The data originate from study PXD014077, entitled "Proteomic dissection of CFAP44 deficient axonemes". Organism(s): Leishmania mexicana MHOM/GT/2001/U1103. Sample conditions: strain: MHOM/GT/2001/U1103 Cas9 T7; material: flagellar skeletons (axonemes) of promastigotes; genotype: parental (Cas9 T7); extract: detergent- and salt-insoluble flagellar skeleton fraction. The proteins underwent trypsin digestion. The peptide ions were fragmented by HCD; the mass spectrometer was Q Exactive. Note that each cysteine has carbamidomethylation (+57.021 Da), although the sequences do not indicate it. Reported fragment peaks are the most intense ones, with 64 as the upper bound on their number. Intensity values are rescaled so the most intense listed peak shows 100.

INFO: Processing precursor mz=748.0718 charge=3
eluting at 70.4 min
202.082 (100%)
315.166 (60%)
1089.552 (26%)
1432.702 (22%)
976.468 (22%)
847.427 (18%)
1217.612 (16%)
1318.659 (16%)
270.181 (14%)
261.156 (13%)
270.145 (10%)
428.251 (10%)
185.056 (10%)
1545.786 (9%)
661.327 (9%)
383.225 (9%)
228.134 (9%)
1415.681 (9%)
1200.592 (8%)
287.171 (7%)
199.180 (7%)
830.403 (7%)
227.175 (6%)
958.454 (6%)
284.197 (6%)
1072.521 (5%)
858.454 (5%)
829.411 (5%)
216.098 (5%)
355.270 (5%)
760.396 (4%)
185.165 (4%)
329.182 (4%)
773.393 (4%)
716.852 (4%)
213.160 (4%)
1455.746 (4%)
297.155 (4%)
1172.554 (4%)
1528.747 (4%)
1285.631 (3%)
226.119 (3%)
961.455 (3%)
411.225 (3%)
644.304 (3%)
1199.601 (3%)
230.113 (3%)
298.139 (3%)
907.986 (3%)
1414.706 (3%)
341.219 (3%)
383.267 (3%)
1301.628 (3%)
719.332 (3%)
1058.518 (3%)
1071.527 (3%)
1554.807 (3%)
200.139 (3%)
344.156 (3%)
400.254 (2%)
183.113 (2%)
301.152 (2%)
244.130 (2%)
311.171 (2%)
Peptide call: SNLLVGILNTQLESVREDNK (prob. 99%)
Formula: C95H164N28O34; Protein: Uncharacterized protein (LMXM_36_5340, E9ATW8); Residues: 258-277; Organism: Leishmania mexicana; Precursor neutral mass: 2241.194 Da; Residues whose order the peaks leave open: S1-N2, G6-I7, R16-D18, N19-K20
Marked peaks: 202.082 is b2+; 315.166 is b3+; 1089.552 is y9+; 1432.702 is y12+; 976.468 is y8+; 847.427 is y7+; 1217.612 is y10+; 1318.659 is y11+; 270.181 is int. LVG; 261.156 is y2+; 428.251 is b4+; 185.056 is b2-NH3+; 1545.786 is y13+; 661.327 is y5+; 228.134 is int. NL; 1415.681 is y12-NH3+; 1200.592 is y10-NH3+; 287.171 is a3+; 199.180 is int. LL-CO; 830.403 is y7-NH3+; 227.175 is int. LL; 958.454 is y8-H2O+; 284.197 is int. GIL; 1072.521 is y9-NH3+; 858.454 is y15++; 829.411 is y7-H2O+; 216.098 is int. NT; 760.396 is y6+; 185.165 is int. LV-CO; 329.182 is int. LNT; 773.393 is y13++; 716.852 is y12++; 213.160 is int. LV; 297.155 is b3-H2O+; 1528.747 is y13-NH3+; 411.225 is b4-NH3+; 644.304 is y5-NH3+; 1199.601 is y10-H2O+; 230.113 is int. TQ; 298.139 is b3-NH3+; 907.986 is y16++; 341.219 is int. NLL; 383.267 is int. LLVG; 1301.628 is y11-NH3+; 200.139 is int. NL-CO; 344.156 is int. NTQ; 400.254 is a4+; 244.130 is y2-NH3+; 311.171 is int. LNT-H2O